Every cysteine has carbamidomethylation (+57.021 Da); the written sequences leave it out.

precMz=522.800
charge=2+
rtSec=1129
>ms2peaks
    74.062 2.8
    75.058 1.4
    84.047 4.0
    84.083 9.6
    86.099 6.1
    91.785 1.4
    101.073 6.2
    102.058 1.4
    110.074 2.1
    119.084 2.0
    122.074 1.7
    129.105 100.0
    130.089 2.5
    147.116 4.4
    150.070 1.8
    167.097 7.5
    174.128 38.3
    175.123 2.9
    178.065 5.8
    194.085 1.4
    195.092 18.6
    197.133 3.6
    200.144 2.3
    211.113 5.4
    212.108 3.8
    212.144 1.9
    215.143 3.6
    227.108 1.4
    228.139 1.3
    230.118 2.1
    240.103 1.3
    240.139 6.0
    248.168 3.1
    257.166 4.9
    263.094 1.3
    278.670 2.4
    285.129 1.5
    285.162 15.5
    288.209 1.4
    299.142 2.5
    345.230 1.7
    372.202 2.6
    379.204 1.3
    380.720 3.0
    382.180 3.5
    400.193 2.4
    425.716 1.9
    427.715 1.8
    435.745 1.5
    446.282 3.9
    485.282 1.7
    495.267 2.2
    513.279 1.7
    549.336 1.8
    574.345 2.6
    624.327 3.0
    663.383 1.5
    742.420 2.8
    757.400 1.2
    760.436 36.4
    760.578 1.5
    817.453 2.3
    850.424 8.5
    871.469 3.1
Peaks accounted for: 760.44 [y6], 380.72 [y6++], 285.16 [b2], 372.20 [b3], 485.28 [b4], 742.42 [b6], 435.75 [b7++], 86.10 [L/I immonium]
Top hit: QRSLEKQR
Certainty: 95%
Other candidates: n/a
Modified residues: none | Backbone bonds with an ion: 5 of 7 | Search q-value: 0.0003 | Protein match: A-kinase anchor protein 13 (Akap13, E9Q394) | Species: Mus musculus | Residues the ladder does not order: Q1-R2, E5-K6

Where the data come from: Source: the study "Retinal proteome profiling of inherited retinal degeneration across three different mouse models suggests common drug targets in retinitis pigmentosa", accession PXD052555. This sample is of Mus musculus origin. Frozen retinas ground in liquid nitrogen, lysed in SDC buffer, reduced with TCEP, alkylated with chloroacetamide, digested with Lys-C and trypsin, desalted on C18; label-free DDA LC-MS/MS on Q Exactive, MaxQuant/MaxLFQ quantification. Sample details: material: retina; genotype: wild type; health: healthy; time: postnatal day 38; setting: dark rearing to postnatal day 28, then cyclic light rearing for 9 days; sex: female. For digestion, trypsin was used. Fragmentation: HCD; instrument: Q Exactive.